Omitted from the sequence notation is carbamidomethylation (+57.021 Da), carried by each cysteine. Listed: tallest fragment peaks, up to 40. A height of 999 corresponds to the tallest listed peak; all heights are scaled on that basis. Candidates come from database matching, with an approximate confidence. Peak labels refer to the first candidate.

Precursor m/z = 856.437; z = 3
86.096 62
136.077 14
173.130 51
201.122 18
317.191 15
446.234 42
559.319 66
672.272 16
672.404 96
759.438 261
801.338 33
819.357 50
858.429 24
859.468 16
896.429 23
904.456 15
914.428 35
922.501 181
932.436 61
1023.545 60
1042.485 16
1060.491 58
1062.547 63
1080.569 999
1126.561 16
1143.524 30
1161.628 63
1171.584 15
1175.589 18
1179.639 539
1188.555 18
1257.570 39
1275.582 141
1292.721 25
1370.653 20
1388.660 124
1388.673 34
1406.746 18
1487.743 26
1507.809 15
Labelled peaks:
y3	317.191
y4	446.234
y5	559.319
y6	672.404
y7	759.438
y8	922.501
y9	1023.545
y10	1080.569
y11	1179.639
y12	1292.721
y13	1406.746
y14	1507.809
y21^2	1126.561
b2	201.122
b7	672.272
b8	819.357
b9	932.436
b10	1060.491
b12	1275.582
b13	1388.673
b14	1487.743
y10-H2O	1062.547
y11-H2O	1161.628
y22-NH3^2	1175.589
b8-H2O	801.338
b9-H2O	914.428
b10-H2O	1042.485
b11-H2O	1143.524
b12-H2O	1257.570
b13-H2O	1370.653
a2	173.130
imm(L/I)	86.096
imm(Y)	136.077
Interpretation: SIDGPSDFIQTNIVGTYSLLEAAR, probability 0.99
Molecular formula: C113H179N29O39 | Matched intensity: 93% | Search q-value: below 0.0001 | Order not shown by the fragments: S1-I2, G4-D7, A22-R24

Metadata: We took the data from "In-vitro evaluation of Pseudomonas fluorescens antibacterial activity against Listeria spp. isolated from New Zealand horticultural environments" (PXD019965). Material from Pseudomonas fluorescens was analysed. Conditions of this sample: material: cells; medium: BHI broth; time: 24 h growth; extract: whole-cell lysate, tryptic digest. Enzymatic digestion was performed using trypsin. The data come from TripleTOF 6600.